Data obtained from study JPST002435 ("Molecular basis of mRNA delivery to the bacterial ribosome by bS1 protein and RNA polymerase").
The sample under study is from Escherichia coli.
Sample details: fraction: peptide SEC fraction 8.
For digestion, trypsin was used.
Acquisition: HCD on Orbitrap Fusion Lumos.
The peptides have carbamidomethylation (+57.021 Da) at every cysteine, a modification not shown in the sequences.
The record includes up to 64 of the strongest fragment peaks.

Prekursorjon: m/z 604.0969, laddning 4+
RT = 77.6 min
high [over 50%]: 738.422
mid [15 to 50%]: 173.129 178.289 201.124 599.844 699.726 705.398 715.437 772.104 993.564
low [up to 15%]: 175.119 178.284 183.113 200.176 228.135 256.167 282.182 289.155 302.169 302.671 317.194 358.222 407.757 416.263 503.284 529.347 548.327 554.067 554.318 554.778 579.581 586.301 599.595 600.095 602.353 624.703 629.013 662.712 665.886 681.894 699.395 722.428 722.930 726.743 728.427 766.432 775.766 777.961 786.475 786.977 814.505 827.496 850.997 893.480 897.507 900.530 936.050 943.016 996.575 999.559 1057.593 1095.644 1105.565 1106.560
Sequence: VTVQDAVEKIGNRFDLVLVAAR (prob. 0.99)
Modified residues: none
Calculated mass: 2412.3489 Da
Mass error: +4.0 ppm
Bond coverage: 15 of 21
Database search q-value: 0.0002
Neutral mass: 2412.358 Da
Order taken from the database: G11-L16
Matched peaks:
175.119,y1 +R
317.194,y3 +AA
416.263,y4 +V
529.347,y5 +L
665.886,y12^2+
722.428,y13^2+ +I
786.475,y14^2+ +K
850.997,y15^2+ +E
900.530,y16^2+ +V
936.050,y17^2+ +A
993.564,y18^2+ +D
662.712,y18^3+
1057.593,y19^2+ +Q
705.398,y19^3+
738.422,y20^3+ +V
554.067,y20^4+
772.104,y21^3+ +T
201.124,b2 +VT
893.480,b16^2+
943.016,b17^2+ +V
629.013,b17^3+
999.559,b18^2+ +L
699.726,b19^3+ +V
777.961,y14-NH3^2+
183.113,b2-H2O
282.182,b3-H2O
173.129,a2
599.595,parent-H2O^4+
599.844,parent-NH3^4+
228.135,internal VQ
554.318,y20^4+ M+1
600.095,parent-NH3^4+ M+1
722.930,y13^2+ M+1
786.977,y14^2+ M+1